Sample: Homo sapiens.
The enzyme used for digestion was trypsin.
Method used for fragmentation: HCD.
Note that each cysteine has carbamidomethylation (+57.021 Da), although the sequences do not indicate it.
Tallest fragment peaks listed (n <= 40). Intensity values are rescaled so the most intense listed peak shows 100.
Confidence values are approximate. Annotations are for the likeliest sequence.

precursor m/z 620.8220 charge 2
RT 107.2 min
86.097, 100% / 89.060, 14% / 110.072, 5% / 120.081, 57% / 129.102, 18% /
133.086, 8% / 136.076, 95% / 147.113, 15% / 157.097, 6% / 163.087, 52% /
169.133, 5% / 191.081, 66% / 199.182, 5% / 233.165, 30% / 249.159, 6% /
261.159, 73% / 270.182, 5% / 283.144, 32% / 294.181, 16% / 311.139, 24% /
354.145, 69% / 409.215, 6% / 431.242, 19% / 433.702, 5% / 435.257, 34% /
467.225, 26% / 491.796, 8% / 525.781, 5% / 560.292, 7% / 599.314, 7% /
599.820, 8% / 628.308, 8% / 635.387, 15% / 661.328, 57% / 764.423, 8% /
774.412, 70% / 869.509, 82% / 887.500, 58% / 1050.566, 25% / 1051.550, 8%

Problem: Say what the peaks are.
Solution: [(147.113, "y1 +K"), (294.181, "y2 +F"), (431.242, "y3 +H"), (560.292, "y4 +E"), (661.328, "y5 +T"), (774.412, "y6 +L"), (887.500, "y7 +L"), (1050.566, "y8 +Y"), (525.781, "y8²⁺"), (191.081, "b1 +[Carbamyl]-F"), (354.145, "b2 +Y"), (467.225, "b3 +L"), (129.102, "y1-H2O"), (163.087, "a1"), (86.097, "imm(L/I)"), (110.072, "imm(H)"), (120.081, "imm(F)"), (136.076, "imm(Y)")]

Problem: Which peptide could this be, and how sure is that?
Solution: [Carbamyl]-FYLLTEHFK
Probability correct: 0.99

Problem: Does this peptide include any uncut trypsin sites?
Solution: Zero missed sites.

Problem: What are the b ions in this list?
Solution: b1, b2 and b3.